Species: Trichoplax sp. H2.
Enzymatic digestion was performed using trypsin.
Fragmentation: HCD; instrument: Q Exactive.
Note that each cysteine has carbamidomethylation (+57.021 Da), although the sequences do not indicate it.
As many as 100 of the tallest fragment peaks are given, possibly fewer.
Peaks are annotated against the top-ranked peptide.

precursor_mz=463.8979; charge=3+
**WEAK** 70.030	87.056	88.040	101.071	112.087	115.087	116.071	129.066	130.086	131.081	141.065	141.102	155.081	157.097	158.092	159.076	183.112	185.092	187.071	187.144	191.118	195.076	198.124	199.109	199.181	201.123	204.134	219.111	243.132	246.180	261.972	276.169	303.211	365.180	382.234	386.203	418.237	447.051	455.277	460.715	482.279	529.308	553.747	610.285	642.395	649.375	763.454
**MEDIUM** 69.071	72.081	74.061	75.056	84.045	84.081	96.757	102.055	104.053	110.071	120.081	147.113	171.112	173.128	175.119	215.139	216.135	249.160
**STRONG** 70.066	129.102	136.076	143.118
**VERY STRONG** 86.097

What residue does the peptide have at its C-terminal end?
The residue is lysine (K).

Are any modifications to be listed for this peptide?
None to report.

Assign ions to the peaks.
147.113 → y1
74.061 → y1++
303.211 → y2
418.237 → y3
460.715 → y7++
553.747 → y9++
610.285 → y10++
171.112 → b2
129.102 → y1-H2O
130.086 → y1-NH3
143.118 → a2
84.045 → imm E-H2O
84.081 → imm K-NH3
86.097 → imm L/I
87.056 → imm N
88.040 → imm D
102.055 → imm E
112.087 → imm R-NH3

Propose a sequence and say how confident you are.
* GIIGENDCIDRK - firm